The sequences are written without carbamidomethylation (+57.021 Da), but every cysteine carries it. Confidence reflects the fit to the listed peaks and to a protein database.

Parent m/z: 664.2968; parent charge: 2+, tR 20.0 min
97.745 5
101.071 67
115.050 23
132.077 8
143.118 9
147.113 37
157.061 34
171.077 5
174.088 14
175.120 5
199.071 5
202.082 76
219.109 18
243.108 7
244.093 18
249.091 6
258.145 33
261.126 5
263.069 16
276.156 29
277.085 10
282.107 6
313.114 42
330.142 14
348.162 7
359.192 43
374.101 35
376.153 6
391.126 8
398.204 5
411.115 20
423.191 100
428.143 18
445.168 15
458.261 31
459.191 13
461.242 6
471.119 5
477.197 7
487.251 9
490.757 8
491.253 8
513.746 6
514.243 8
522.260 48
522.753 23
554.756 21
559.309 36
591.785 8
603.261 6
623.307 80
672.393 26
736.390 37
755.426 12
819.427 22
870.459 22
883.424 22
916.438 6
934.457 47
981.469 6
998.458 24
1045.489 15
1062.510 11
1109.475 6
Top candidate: SNQDM(ox)LTVM(ox)EK (prob. 0.99)
Modifications: oxidation on M5 and oxidation on M9; Chemical formula: C52H90N14O22S2; Theoretical neutral mass: 1326.5796 Da; Mass error: -0.4 ppm; Share of listed intensity explained: 74%; Bonds covered: 9 of 10; Protein: Serpin family G member 1 (SERPING1, A0A8P0NZC4); Protein's organism: Canis lupus; Observed mass: 1326.579 Da; Residues whose order the peaks leave open: S1-N2
Marked peaks:
y3: 423.191
y5: 623.307
b2: 202.082
immonium Q: 101.071
y4: 522.260
y8-CH4SO: 934.457
y3-CH4SO: 359.192
b3-NH3: 313.114
y1: 147.113
y6: 736.390
y5-CH4SO: 559.309
y2-H2O: 258.145
y4-CH4SO: 458.261
y2: 276.156
y6-CH4SO: 672.393
y8: 998.458
y7-CH4SO: 819.427
y7: 883.424
y9-H2O++: 554.756
b4-NH3: 428.143
internal QD: 244.093
internal DM(ox): 263.069
b4: 445.168
a2: 174.088
b3: 330.142
y9-CH4SO: 1062.510
internal M(ox)E: 277.085
internal QDM(ox): 391.126
internal TVM(ox): 348.162
internal NQ: 243.108
internal M(ox)E-CO: 249.091
internal DM(ox)L: 376.153
internal M(ox)LTV: 461.242
internal M(ox)L: 261.126

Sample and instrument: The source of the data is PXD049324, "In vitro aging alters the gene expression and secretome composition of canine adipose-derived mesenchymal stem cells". The sample originates from Canis lupus familiaris. Sample details: strain: adipose-derived mesenchymal stem cells; material: secretome (conditioned culture medium); health: healthy donor; medium: serum-free DMEM low glucose, 48 h; extract: TCA/deoxycholate protein precipitation, trypsin digest. The protease used was trypsin. Acquisition was done on Q Exactive Plus.